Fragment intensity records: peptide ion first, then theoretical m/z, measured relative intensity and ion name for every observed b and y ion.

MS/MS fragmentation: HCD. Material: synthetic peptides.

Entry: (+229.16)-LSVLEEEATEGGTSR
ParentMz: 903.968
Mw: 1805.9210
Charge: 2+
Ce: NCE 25
peaks:
  - [343.254, 100, "b1"]
  - [477.242, 79, "y5"]
  - [1464.681, 74, "y14"]
  - [529.355, 58, "b3"]
  - [771.481, 58, "b5"]
  - [1278.581, 55, "y12"]
  - [778.369, 51, "y8"]
  - [430.286, 46, "b2"]
  - [1165.497, 45, "y11"]
  - [1029.567, 44, "b7"]
  - [642.439, 43, "b4"]
  - [1036.454, 43, "y10"]
  - [1330.694, 35, "b10"]
  - [900.524, 33, "b6"]
  - [907.412, 33, "y9"]
  - [175.119, 29, "y1"]
  - [1100.604, 27, "b8"]
  - [1377.649, 21, "y13"]
  - [707.332, 19, "y7"]
  - [1201.651, 15, "b9"]
  - [606.284, 13, "y6"]
  - [1632.817, 7, "b14"]
  - [1387.715, 6, "b11"]
  - [1444.737, 6, "b12"]
  - [262.151, 5, "y2"]
  - [420.220, 5, "y4"]
  - [1545.785, 5, "b13"]

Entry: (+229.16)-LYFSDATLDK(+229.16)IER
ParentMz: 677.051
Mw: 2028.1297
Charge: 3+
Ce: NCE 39
peaks:
  - [387.755, 100, "y4^2"]
  - [175.119, 77, "y1"]
  - [587.853, 75, "y8^2"]
  - [343.254, 55, "b1"]
  - [855.445, 39, "b5"]
  - [506.318, 36, "b2"]
  - [843.949, 19, "y12^2"]
  - [653.386, 17, "b3"]
  - [928.016, 12, "b12^2"]
  - [762.417, 10, "y11^2"]
  - [774.503, 10, "y4"]
  - [806.953, 9, "b10^2"]
  - [926.482, 9, "b6"]
  - [304.162, 8, "y2"]
  - [445.269, 7, "y5^2"]
  - [740.418, 7, "b4"]
  - [1255.641, 7, "b9"]
  - [417.246, 6, "y3"]
  - [688.883, 6, "y10^2"]
  - [552.335, 5, "y7^2"]
  - [1027.530, 5, "b7"]
  - [501.811, 4, "y6^2"]
  - [645.367, 4, "y9^2"]
  - [889.530, 4, "y5"]
  - [1002.615, 4, "y6"]
  - [863.495, 3, "b11^2"]
  - [1174.699, 3, "y8"]
  - [1376.758, 3, "y10"]
  - [1103.662, 2, "y7"]
  - [1140.614, 2, "b8"]
  - [1289.726, 1, "y9"]

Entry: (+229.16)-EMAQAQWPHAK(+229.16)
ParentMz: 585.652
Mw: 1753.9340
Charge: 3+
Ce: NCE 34
peaks:
  - [681.424, 100, "y4"]
  - [341.216, 80, "y4^2"]
  - [888.445, 75, "b6"]
  - [447.313, 73, "y2"]
  - [292.690, 56, "y3^2"]
  - [584.372, 46, "y3"]
  - [689.349, 41, "b4"]
  - [760.386, 33, "b5"]
  - [376.276, 32, "y1"]
  - [561.290, 23, "b3"]
  - [690.340, 14, "b10^2"]
  - [1074.524, 14, "b7"]
  - [490.253, 10, "b2"]
  - [434.256, 8, "y5^2"]
  - [359.213, 7, "b1"]
  - [654.821, 6, "b9^2"]
  - [867.504, 6, "y5"]
  - [498.285, 1, "y6^2"]
  - [698.872, 1, "y10^2"]

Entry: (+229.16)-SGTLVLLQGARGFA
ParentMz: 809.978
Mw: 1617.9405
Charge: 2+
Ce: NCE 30
peaks:
  - [663.409, 100, "b11^2"]
  - [800.508, 92, "b6"]
  - [687.424, 88, "b5"]
  - [765.454, 87, "b13^2"]
  - [588.355, 62, "b4"]
  - [913.592, 50, "b7"]
  - [475.271, 47, "b3"]
  - [932.531, 47, "y9"]
  - [819.447, 36, "y8"]
  - [1031.600, 35, "y10"]
  - [1302.753, 31, "y13"]
  - [317.202, 30, "b1"]
  - [706.363, 26, "y7"]
  - [1144.684, 25, "y11"]
  - [1041.651, 24, "b8"]
  - [578.305, 22, "y6"]
  - [691.919, 17, "b12^2"]
  - [374.224, 15, "b2"]
  - [1169.709, 11, "b10"]
  - [450.246, 10, "y4"]

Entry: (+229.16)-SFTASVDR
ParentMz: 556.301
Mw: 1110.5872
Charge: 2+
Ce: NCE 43
peaks:
  - [175.119, 100, "y1"]
  - [317.202, 17, "b1"]
  - [723.387, 15, "b5"]
  - [636.355, 14, "b4"]
  - [565.318, 13, "b3"]
  - [464.271, 10, "b2"]
  - [937.483, 6, "b7"]
  - [290.146, 5, "y2"]
  - [648.331, 4, "y6"]
  - [795.400, 4, "y7"]
  - [476.246, 3, "y4"]
  - [822.456, 1, "b6"]

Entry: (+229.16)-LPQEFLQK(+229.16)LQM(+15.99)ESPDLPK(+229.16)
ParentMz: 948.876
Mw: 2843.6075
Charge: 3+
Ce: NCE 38
peaks:
  - [343.254, 100, "b1"]
  - [473.328, 82, "y2"]
  - [586.413, 45, "y3"]
  - [376.276, 21, "y1"]
  - [798.492, 20, "y5"]
  - [721.942, 12, "b8^2"]
  - [842.514, 10, "b10^2"]
  - [778.484, 9, "b9^2"]
  - [885.524, 9, "y6"]
  - [697.408, 7, "b4"]
  - [844.477, 4, "b5"]
  - [957.561, 4, "b6"]
  - [1251.688, 4, "y17^2"]
  - [701.440, 3, "y4"]
  - [1014.567, 3, "y7"]
  - [1085.619, 3, "b7"]
  - [1130.108, 3, "b15^2"]
  - [440.307, 2, "b2"]
  - [880.505, 2, "y11^2"]
  - [944.534, 2, "y12^2"]
  - [1024.069, 2, "b13^2"]
  - [916.031, 1, "b11^2"]
  - [980.553, 1, "b12^2"]

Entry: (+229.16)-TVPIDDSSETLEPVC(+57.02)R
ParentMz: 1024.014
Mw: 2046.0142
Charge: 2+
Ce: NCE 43
peaks:
  - [331.218, 100, "b1"]
  - [531.271, 53, "y4"]
  - [430.286, 43, "b2"]
  - [175.119, 21, "y1"]
  - [1177.552, 16, "y10"]
  - [1292.579, 10, "y11"]
  - [874.445, 9, "y7"]
  - [755.450, 8, "b5"]
  - [335.150, 6, "y2"]
  - [640.423, 6, "b4"]
  - [660.313, 4, "y5"]
  - [773.397, 4, "y6"]
  - [870.477, 4, "b6"]
  - [1090.520, 3, "y9"]
  - [1407.606, 3, "y12"]
  - [1617.742, 3, "y14"]
  - [1173.584, 2, "b9"]

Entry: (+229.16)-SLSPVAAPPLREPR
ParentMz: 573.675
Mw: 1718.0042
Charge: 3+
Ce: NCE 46
peaks:
  - [517.318, 100, "b3"]
  - [272.172, 82, "y2"]
  - [175.119, 39, "y1"]
  - [713.440, 31, "b5"]
  - [430.286, 29, "b2"]
  - [317.202, 23, "b1"]
  - [784.477, 20, "b6"]
  - [855.514, 8, "b7"]
  - [864.505, 7, "y7"]
  - [432.756, 5, "y7^2"]
  - [401.214, 4, "y3"]
  - [767.452, 4, "y6"]
  - [614.371, 3, "b4"]
  - [1006.579, 3, "y9"]
  - [384.230, 2, "y6^2"]
  - [601.854, 2, "y11^2"]
  - [659.906, 2, "b11^2"]
  - [935.542, 2, "y8"]
  - [1202.700, 2, "y11"]
  - [645.370, 1, "y12^2"]

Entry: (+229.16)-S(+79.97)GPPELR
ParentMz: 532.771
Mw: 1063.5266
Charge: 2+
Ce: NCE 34
peaks:
  - [288.203, 100, "y2"]
  - [175.119, 34, "y1"]
  - [397.169, 19, "b1"]
  - [777.338, 18, "b5"]
  - [668.373, 15, "y6"]
  - [611.351, 9, "y5"]
  - [454.190, 5, "b2"]
  - [551.243, 4, "b3"]
  - [890.422, 3, "b6"]
  - [514.298, 2, "y4"]
  - [306.179, 1, "y5^2"]